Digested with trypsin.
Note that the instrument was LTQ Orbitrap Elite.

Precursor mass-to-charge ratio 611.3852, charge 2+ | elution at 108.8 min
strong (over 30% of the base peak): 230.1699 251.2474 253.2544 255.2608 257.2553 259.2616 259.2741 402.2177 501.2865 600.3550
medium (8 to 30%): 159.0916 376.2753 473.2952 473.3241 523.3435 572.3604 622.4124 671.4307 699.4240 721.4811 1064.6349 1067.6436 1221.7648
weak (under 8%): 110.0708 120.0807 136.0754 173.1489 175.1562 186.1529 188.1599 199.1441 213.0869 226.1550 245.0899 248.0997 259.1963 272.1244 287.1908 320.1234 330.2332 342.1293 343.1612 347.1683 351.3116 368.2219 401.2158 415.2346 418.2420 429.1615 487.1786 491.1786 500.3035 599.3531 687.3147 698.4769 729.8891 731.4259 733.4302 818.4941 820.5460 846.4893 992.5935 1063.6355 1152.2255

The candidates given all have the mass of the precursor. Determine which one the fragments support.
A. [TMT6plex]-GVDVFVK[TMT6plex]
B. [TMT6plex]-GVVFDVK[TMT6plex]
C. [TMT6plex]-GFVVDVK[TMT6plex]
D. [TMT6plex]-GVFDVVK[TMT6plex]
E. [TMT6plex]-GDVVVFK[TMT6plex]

Answer: E

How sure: firm
Peak assignments: b2 402.2177 | b4 600.3550 | whole tag 230.1699 | b3 501.2865 | y2 523.3435 | b5 699.4240 | y1 376.2753 | y3 622.4124 | a4 572.3604 | a3 473.2952 | y4 721.4811 | a5 671.4307 | p 1221.7648 | b6 846.4893 | b1 287.1908 | y5 820.5460 | F immonium 120.0807 | a1 259.1963 | a6 818.4941